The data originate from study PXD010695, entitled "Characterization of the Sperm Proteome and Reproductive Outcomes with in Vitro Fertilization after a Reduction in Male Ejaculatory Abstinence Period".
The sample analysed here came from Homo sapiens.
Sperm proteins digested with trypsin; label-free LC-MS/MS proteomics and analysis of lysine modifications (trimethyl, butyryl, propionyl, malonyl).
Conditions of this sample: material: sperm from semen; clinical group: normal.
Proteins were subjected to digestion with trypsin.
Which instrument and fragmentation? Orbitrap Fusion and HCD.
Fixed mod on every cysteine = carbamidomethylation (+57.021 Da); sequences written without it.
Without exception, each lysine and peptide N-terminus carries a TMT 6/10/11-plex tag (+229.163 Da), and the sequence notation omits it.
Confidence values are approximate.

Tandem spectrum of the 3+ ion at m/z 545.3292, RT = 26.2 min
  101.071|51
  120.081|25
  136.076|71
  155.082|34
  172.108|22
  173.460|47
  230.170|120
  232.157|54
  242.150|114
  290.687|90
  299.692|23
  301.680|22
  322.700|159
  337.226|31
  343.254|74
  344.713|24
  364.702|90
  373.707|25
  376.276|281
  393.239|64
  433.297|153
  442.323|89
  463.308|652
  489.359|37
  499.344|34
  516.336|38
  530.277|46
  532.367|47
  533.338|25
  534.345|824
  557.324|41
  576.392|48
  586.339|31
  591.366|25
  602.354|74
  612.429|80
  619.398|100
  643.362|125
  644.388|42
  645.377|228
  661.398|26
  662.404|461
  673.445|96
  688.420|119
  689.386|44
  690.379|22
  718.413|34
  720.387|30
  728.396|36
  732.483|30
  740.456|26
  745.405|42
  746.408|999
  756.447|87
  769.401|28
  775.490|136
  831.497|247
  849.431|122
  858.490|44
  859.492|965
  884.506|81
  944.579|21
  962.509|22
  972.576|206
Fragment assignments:
m/z 376.276: y1+
m/z 463.308: y2+
m/z 232.157: y2++
m/z 534.345: y3+
m/z 662.404: y4+
m/z 775.490: y5+
m/z 343.254: b1+
m/z 442.323: b2+
m/z 602.354: b3+
m/z 689.386: b4+
m/z 746.408: b5+
m/z 859.492: b6+
m/z 972.576: b7+
m/z 516.336: y3-H2O+
m/z 644.388: y4-H2O+
m/z 645.377: y4-NH3+
m/z 322.700: y4-H2O++
m/z 728.396: b5-H2O+
m/z 718.413: a5+
m/z 831.497: a6+
m/z 944.579: a7+
m/z 242.150: int(LQ)
m/z 101.071: imm Q
m/z 230.170: tag ion
Candidate: LVCSGLLQASK (0.99)
Modified residues: only the fixed ones
Chemical formula: C66[13C]8H130N16[15N]2O20S
Theoretical neutral mass: 1632.9639 Da
Precursor mass error: +1.2 ppm
Matched intensity: 74%
Backbone bonds with an ion: 10 of 10
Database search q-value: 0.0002
Protein match: Prenylcysteine oxidase 1 (PCYOX1, Q9UHG3)
Measured neutral mass: 1632.966 Da
Order not fixed by the main ion series: none